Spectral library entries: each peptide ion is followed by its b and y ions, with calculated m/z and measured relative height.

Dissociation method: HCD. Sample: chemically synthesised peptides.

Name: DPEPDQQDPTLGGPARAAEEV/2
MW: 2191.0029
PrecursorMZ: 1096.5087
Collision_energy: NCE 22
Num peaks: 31
213.087 2 b2
342.130 8 b3
376.171 2 y3
518.246 3 y5
554.209 7 b5
674.347 3 y6
682.268 4 b6
810.326 9 b7
819.908 2 y16^2+
837.890 3 b16^2+
842.437 4 y8
873.408 4 b17^2+
899.458 6 y9
908.927 14 b18^2+
925.353 28 b8
925.948 100 y18^2+
956.480 17 y10
973.448 28 b19^2+
990.469 19 y19^2+
1037.969 36 b20^2+
1038.995 12 y20^2+
1069.564 4 y11
1123.454 3 b10
1236.538 8 b11
1267.664 27 y13
1293.559 3 b12
1350.581 1 b13
1382.691 7 y14
1510.750 2 y15
1638.808 2 y16
1850.888 2 y18

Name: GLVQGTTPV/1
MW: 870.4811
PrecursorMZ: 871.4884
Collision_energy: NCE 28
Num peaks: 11
171.113 11 b2
215.139 100 y2
270.181 39 b3
316.187 41 y3
398.240 20 b4
455.261 30 b5
474.256 7 y5
556.309 32 b6
602.314 43 y6
657.357 80 b7
701.383 7 y7

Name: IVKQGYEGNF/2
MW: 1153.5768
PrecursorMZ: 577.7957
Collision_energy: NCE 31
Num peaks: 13
166.086 44 y1
213.160 36 b2
280.129 14 y2
337.151 5 y3
469.313 15 b4
629.257 4 y5
689.398 7 b6
814.337 5 y7
818.441 9 b7
875.462 11 b8
942.432 100 y8
989.505 16 b9
1041.500 29 y9

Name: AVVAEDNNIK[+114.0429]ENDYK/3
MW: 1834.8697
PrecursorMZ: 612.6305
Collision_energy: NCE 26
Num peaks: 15
147.113 7 y1
171.113 74 b2
270.181 17 b3
310.176 27 y2
425.203 6 y3
539.246 14 y4
626.302 4 y9^2+
668.289 22 y5
683.815 11 y10^2+
748.337 29 y11^2+
783.855 73 y12^2+
833.389 100 y13^2+
910.427 27 y6
1023.511 11 y7
1137.553 6 y8

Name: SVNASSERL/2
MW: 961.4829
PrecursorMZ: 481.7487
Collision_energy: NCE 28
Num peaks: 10
187.108 31 b2
288.203 3 y2
301.151 15 b3
372.188 5 b4
388.698 4 y7^2+
417.246 3 y3
504.278 15 y4
591.310 49 y5
662.347 29 y6
776.390 100 y7

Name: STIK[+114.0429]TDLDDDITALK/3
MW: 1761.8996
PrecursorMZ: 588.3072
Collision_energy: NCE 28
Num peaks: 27
147.113 16 y1
189.087 49 b2
260.197 13 y2
302.171 4 b3
331.234 11 y3
380.695 3 b6^2+
432.282 43 y4
445.727 3 y8^2+
502.269 5 y9^2+
544.309 16 b4
545.366 19 y5
609.778 3 b10^2+
610.306 4 y11^2+
660.393 35 y6
731.375 83 y12^2+
752.362 4 b13^2+
760.384 22 b6
775.420 58 y7
787.917 100 y13^2+
838.441 3 y14^2+
873.468 7 b7
890.447 91 y8
988.495 3 b8
1003.531 18 y9
1118.558 19 y10
1218.548 6 b10
1219.605 42 y11

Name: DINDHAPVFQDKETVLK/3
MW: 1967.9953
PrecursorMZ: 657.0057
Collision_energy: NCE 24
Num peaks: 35
147.113 56 y1
229.118 32 b2
260.197 35 y2
343.161 12 b3
359.229 21 y6^2+
382.172 6 b7^2+
416.742 12 y7^2+
458.188 12 b4
460.313 12 y4
480.772 18 y8^2+
505.241 9 b9^2+
554.306 44 y9^2+
569.270 6 b10^2+
589.356 24 y5
595.247 21 b5
652.366 56 y11^2+
666.284 53 b6
687.885 74 y12^2+
690.831 6 b12^2+
717.451 18 y6
755.352 21 b13^2+
756.414 74 y13^2+
805.876 18 b14^2+
813.928 47 y14^2+
832.477 41 y7
855.410 35 b15^2+
862.405 74 b8
870.949 100 y15^2+
911.952 38 b16^2+
960.536 24 y8
1009.474 29 b9
1107.604 15 y9
1137.532 15 b10
1252.559 21 b11
1303.726 12 y11